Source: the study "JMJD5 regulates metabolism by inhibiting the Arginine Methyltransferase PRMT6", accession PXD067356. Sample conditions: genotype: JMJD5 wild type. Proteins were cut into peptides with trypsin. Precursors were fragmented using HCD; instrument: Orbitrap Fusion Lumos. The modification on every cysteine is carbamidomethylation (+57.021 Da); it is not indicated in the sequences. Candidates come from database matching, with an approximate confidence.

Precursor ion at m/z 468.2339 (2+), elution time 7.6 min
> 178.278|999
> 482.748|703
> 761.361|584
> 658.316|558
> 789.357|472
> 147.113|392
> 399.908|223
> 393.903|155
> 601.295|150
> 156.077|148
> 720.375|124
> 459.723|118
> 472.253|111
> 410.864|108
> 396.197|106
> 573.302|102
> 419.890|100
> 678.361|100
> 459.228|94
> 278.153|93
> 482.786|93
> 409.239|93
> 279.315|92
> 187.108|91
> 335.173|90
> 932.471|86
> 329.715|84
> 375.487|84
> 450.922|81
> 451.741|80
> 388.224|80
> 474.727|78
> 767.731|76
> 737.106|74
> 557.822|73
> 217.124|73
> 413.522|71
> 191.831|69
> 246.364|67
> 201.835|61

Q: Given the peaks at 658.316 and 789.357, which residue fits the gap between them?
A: The spacing of 131.041 matches methionine (M), whose residue mass is 131.040.

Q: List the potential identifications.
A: RVSEEGMK
Probability correct: 95%

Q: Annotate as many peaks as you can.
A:
y1+: 147.11
y2+: 278.15
y3+: 335.17
precursor-H2O++: 459.23
precursor-NH3++: 459.72
b4+: 472.25
a5+: 573.30
b5+: 601.30
b6+: 658.32
a7+: 761.36
b7+: 789.36

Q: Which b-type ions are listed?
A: b4, b5, b6 and b7.